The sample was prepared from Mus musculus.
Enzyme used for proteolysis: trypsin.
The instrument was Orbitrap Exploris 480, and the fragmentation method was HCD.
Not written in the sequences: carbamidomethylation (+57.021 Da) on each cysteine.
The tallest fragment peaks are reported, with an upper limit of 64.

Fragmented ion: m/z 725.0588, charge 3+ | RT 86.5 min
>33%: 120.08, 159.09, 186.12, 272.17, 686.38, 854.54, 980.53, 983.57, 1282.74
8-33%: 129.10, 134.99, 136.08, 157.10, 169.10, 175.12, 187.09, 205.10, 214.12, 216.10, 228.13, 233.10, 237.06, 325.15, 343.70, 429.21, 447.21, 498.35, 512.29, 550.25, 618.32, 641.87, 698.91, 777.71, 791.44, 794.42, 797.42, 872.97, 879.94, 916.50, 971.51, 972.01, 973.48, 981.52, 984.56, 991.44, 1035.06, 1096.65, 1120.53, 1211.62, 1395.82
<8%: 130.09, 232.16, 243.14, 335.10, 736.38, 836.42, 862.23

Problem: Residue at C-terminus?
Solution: R, that is, arginine.

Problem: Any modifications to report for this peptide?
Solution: No, none.

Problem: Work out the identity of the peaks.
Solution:
175.12 → y1
498.35 → y4
854.54 → y7
983.57 → y8
1096.65 → y9
1282.74 → y10
641.87 → y10++
1395.82 → y11
791.44 → y12++
872.97 → y13++
916.50 → y14++
980.53 → y15++
214.12 → b2
429.21 → b4
972.01 → y15-NH3++
325.15 → b3-NH3
186.12 → a2
216.10 → QS internal
228.13 → VQ internal
243.14 → LE internal
136.08 → immonium Y
159.09 → immonium W

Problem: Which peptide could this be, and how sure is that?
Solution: {"NVQSYWIWLEPMKPIIR": 0.99}

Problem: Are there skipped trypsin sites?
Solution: No missed sites.

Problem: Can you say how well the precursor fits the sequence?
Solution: The deviation from the calculated m/z of 725.0591 is -0.4 ppm.

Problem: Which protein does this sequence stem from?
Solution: FERM, ARHGEF and pleckstrin domain-containing protein 2 (Farp2, Q91VS8), residues 91 to 107.

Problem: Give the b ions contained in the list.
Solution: b2 and b4.